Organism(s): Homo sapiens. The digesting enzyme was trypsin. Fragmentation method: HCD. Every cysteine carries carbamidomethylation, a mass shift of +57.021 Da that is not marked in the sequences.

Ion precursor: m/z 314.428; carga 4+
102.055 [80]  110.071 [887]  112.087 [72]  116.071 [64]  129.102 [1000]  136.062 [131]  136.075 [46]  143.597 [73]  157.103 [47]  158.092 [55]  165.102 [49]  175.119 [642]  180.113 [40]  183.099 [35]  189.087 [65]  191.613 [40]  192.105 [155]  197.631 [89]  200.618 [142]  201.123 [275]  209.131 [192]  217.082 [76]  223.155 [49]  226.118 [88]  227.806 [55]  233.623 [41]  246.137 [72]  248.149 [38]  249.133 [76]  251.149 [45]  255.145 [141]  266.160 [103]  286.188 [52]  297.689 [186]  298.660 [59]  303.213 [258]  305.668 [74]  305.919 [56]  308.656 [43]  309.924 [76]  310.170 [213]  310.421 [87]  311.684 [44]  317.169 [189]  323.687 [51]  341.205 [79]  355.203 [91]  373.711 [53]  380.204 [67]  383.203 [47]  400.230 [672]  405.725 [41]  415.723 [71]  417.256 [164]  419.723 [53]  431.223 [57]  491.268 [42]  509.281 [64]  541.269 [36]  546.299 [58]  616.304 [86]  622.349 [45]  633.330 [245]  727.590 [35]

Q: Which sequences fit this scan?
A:
- HKKDISENKR, firm, 98%

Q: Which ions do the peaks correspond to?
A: 175.12 y1, 303.21 y2, 417.26 y3, 209.13 y3++, 546.30 y4, 633.33 y5, 317.17 y5++, 373.71 y6++, 431.22 y7++, 266.16 b2, 197.63 b3++, 509.28 b4, 255.15 b4++, 311.68 b5++, 355.20 b6++, 419.72 b7++, 158.09 y1-NH3, 286.19 y2-NH3, 143.60 y2-NH3++, 400.23 y3-NH3, 200.62 y3-NH3++, 616.30 y5-NH3, 308.66 y5-NH3++, 248.15 b2-H2O, 249.13 b2-NH3, 491.27 b4-H2O, 246.14 b4-H2O++, 309.92 p-H2O++++, 310.17 p-NH3++++, 189.09 SE-CO internal, 201.12 IS internal, 217.08 SE internal, 102.06 imm(E), 110.07 imm(H), 112.09 imm(R-NH3), 310.42 p-NH3++++ M+1